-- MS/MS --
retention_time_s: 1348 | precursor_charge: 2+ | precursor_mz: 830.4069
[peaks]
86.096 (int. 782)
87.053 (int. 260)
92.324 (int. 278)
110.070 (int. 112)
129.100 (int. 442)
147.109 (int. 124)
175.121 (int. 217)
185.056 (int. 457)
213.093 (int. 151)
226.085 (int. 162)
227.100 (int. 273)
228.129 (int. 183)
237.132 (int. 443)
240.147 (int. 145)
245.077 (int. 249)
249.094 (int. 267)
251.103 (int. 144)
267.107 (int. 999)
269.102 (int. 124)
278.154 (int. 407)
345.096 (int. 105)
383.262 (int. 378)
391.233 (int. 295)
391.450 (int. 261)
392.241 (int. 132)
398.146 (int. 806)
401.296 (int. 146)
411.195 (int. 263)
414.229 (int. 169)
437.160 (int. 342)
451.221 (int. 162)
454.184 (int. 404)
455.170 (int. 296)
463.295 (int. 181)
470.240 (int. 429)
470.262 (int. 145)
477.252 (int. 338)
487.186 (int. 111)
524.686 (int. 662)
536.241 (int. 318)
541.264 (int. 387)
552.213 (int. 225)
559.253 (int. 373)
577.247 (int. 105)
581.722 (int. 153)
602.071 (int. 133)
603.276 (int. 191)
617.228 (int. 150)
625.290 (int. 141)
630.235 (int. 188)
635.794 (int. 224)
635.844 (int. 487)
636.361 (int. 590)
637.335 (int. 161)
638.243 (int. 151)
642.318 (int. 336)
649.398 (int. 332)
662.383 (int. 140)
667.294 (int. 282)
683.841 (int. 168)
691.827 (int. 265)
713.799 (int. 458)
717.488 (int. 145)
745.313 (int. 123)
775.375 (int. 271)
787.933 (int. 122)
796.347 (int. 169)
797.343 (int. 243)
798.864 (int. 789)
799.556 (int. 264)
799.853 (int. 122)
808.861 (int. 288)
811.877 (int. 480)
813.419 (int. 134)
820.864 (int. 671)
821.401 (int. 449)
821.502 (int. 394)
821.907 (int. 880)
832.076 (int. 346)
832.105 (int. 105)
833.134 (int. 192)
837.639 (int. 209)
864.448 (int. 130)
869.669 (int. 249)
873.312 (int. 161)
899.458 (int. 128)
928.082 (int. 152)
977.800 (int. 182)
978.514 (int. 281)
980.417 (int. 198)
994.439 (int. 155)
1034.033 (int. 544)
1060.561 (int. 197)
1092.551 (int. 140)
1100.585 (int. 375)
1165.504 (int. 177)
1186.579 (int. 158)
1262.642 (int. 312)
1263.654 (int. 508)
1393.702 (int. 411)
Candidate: EHMGLDISDATVIMK
Estimated confidence: confident, 99%
Lower-ranked matches: none found
Error: -0.9 ppm
Cleavages seen: 9 of 14
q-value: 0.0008
Neutral mass: 1658.799 Da
Residues the ladder does not order: E1-H2, D6-I7, S8-D9, A10-V12
Peak labels:
86.096 immonium L/I
110.070 immonium H
129.100 y(1)-H2O
147.109 y(1)
249.094 b(2)-H2O
267.107 b(2)
278.154 y(2)
391.233 y(3)
398.146 b(3)
437.160 b(4)-H2O
455.170 b(4)
662.383 y(6)
691.827 b(13)^2+
796.347 b(7)
821.401 parent-H2O^2+
821.907 parent-NH3^2+
864.448 y(8)
980.417 b(9)-H2O
1092.551 y(10)
1262.642 y(12)
1393.702 y(13)

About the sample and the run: The enzyme used for digestion was trypsin. The fragmentation method was CID.